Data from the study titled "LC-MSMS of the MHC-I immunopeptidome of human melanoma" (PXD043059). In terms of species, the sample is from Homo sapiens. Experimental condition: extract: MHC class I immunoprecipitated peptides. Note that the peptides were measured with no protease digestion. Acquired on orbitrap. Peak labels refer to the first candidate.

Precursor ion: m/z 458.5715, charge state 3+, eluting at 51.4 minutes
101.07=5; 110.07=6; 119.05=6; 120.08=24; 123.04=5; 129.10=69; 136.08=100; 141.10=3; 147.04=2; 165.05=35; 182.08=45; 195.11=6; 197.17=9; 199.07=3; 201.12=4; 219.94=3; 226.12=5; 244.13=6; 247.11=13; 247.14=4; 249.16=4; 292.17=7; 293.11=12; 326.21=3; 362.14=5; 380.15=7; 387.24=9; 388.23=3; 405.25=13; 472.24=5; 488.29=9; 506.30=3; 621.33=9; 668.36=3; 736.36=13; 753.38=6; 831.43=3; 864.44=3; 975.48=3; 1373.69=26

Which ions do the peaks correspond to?
imm(Q) = 101.07 | imm(Y) = 136.08 | y1 = 182.08 | int LS = 201.12 | int DK = 244.13 | b2 = 292.17 | y2-NH3 = 293.11 | y3-NH3 = 380.15 | b3-H2O = 387.24 | b3-NH3 = 388.23 | b3 = 405.25 | int DDKL = 472.24 | b4-H2O = 488.29 | b4 = 506.30 | b5 = 621.33 | b6 = 736.36 | y6 = 753.38 | b7 = 864.44 | precursor = 1373.69

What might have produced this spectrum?
KYLTDDKLSQY
Match confidence: 0.99

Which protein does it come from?
Phosphatidylinositol 4,5-bisphosphate 3-kinase catalytic subunit alpha isoform (PIK3CA, P42336), residues 621 to 631.

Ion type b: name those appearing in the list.
b2, b3, b4, b5, b6 and b7.